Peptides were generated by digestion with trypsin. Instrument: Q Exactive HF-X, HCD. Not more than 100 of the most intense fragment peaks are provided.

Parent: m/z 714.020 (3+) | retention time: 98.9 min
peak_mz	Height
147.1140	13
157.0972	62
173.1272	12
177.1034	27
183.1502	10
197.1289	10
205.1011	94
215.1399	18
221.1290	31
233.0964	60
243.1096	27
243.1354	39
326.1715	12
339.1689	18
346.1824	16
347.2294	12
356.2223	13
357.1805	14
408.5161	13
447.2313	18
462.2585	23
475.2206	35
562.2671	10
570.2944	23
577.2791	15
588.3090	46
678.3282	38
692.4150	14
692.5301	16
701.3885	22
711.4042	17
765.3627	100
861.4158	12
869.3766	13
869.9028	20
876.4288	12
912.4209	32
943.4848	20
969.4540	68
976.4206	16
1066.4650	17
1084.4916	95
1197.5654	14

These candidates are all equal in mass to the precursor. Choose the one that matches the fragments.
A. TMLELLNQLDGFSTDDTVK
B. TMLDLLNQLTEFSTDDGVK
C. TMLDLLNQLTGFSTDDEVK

A (TMLELLNQLDGFSTDDTVK). Series b and y, matched ions: 16 for A, 3 for B and 3 for C.

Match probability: 99%
Peaks accounted for: 765.3627 -> y7, 1084.4916 -> y10, 205.1011 -> a2, 969.4540 -> y9, 233.0964 -> b2, 588.3090 -> b5, 243.1354 -> internal LE, 678.3282 -> y6, 475.2206 -> b4, 912.4209 -> y8, 243.1096 -> internal NQ, 462.2585 -> y4, 570.2944 -> b5-18, 701.3885 -> b6, 943.4848 -> b8, 215.1399 -> internal LE-28, 447.2313 -> a4, 1066.4650 -> y10-18, 346.1824 -> b3, 577.2791 -> y5, 1197.5654 -> y11, 357.1805 -> internal QLD, 147.1140 -> y1, 347.2294 -> y3